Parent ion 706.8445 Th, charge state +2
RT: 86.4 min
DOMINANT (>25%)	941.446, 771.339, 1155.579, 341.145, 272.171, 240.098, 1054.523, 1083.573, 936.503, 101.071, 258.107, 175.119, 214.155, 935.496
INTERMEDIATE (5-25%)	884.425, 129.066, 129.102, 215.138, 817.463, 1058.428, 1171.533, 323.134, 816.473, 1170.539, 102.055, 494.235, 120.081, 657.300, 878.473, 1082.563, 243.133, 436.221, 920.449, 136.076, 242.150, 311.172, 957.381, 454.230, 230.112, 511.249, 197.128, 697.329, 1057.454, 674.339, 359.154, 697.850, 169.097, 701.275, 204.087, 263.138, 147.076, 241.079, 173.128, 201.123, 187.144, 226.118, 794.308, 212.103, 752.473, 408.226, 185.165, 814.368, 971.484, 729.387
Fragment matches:
ion	m/z
y1	175.12
y4	494.24
y5	657.30
y6	771.34
y7	884.43
y8	941.45
y9	1054.52
y10	1155.58
b2	258.11
b3	359.15
b2-H2O	240.10
b2-NH3	241.08
b3-H2O	341.15
b4-H2O	454.23
b5-H2O	511.25
a1	102.06
a2	230.11
internal-TL-CO	187.14
internal-TL-H2O	197.13
internal-TL	215.14
Imm-Q	101.07
Imm-F	120.08
Imm-Y	136.08
Possible sequences:
* EQTLGINYGFDR [99%]
PTMs: none
Bond coverage: 8 of 11
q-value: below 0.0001
Measured neutral mass: 1411.674 Da
Residues the ladder does not order: E1-Q2, G9-D11

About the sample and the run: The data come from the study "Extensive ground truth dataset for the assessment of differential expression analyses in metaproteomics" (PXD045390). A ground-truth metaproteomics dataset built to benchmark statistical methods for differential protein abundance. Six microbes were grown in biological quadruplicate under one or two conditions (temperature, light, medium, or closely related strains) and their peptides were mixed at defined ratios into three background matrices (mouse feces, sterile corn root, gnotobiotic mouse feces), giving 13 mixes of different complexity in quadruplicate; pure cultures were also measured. Protease: trypsin. Instrument = Orbitrap Exploris 480; fragmentation = HCD.